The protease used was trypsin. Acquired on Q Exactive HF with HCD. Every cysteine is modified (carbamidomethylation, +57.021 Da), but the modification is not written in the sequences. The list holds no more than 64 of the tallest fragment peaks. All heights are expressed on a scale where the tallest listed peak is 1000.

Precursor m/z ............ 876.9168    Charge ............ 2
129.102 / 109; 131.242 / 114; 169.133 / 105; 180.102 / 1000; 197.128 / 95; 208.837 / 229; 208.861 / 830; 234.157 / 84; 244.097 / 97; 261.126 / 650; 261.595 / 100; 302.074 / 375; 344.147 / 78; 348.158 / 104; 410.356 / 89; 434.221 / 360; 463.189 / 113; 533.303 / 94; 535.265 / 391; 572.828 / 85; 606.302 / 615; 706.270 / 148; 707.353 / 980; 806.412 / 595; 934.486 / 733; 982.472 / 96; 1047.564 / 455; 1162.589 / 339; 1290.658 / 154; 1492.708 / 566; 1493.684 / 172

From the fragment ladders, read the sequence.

The precursor ion at m/z 876.9168 carries charge 2+, so its neutral mass is 1751.819 Da.

Here is the y series, read from the C-terminus and starting from water plus a proton (19.018):
y? 434.221: +415.203 = an unresolved gap
y? 535.265: +101.044 = T
y? 606.302: +71.037 = A
y? 707.353: +101.051 = T
y? 806.412: +99.059 = V
y? 934.486: +128.074 = Q
y? 1047.564: +113.078 = L/I
y? 1162.589: +115.025 = D
y? 1290.658: +128.069 = Q
y? 1492.708: +202.050 = a gap, perhaps D + S
Remainder from the last y ion to MH+: 260.12 = a gap, perhaps L/I + M(+15.99), or P + Y

b ladder as read from the N-terminus, with a proton (1.007) as the base:
b2 261.126: +260.119 = a gap, perhaps L/I + M(+15.99), or P + Y
b3 348.158: +87.032 = S
b4 463.189: +115.031 = D
b6 706.270: +243.081 = a gap, perhaps D + Q, or E + N, or G + W

Sequence with mass gaps: (260.119 Da)SDQDLQVTAT(415.203 Da). Each L may be isoleucine.

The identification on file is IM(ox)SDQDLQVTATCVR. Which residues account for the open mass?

IM(ox) accounts for the 260.119 gap (calc. 260.119).
C(cam)VR accounts for the 415.203 gap (calc. 415.200).
Total: 1751.818 Da calculated, 1751.819 Da from the precursor.

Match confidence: 0.99
Peaks accounted for: y6 707.353, y8 934.486, b2 261.126, y5 606.302, y7 806.412, y13 1492.708, y9 1047.564, y4 535.265, y3 434.221, y10 1162.589, y11 1290.658, b6 706.270, b4 463.189, b3 348.158, b2-CH4SO 197.128